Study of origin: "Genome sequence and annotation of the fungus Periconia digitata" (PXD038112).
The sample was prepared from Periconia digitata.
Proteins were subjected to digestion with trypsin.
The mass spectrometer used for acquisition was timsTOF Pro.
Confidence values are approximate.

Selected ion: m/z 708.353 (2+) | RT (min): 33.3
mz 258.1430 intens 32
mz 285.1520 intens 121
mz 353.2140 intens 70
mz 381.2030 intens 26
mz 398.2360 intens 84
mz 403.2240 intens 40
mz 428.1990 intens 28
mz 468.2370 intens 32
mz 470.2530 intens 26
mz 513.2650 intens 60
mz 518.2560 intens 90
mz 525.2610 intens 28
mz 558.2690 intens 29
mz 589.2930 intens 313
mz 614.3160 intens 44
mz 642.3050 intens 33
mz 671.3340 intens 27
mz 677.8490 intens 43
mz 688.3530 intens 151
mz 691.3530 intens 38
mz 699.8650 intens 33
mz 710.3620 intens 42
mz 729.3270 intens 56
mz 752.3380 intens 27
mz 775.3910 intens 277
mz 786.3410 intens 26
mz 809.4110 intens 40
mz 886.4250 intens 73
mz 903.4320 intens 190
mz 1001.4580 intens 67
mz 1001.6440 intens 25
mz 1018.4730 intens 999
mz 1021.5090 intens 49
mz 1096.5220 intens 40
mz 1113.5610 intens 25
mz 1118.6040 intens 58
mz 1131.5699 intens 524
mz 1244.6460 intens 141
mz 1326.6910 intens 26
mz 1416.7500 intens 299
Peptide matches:
#1 [+43.0058]-QILDQSVADVER, 90%
Modified residues: carbamylation on the N-terminus; Cleavages seen: 9 of 11; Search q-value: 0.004; From protein: ATP synthase subunit 4 (PDIGIT_LOCUS2311, A0A9W4U6J1); Measured neutral mass: 1414.691 Da
Matched peaks: internal SVA (258.1430), b2 (285.1520), b3 (398.2360), y3 (403.2240), b4 (513.2650), y4 (518.2560), y5 (589.2930), y11-NH3++ (614.3160), y6-NH3 (671.3340), y6 (688.3530), y7 (775.3910), b7-H2O (809.4110), y8-NH3 (886.4250), y9-NH3 (1001.4580), y9 (1018.4730), y10-H2O (1113.5610), y10 (1131.5699), y11 (1244.6460)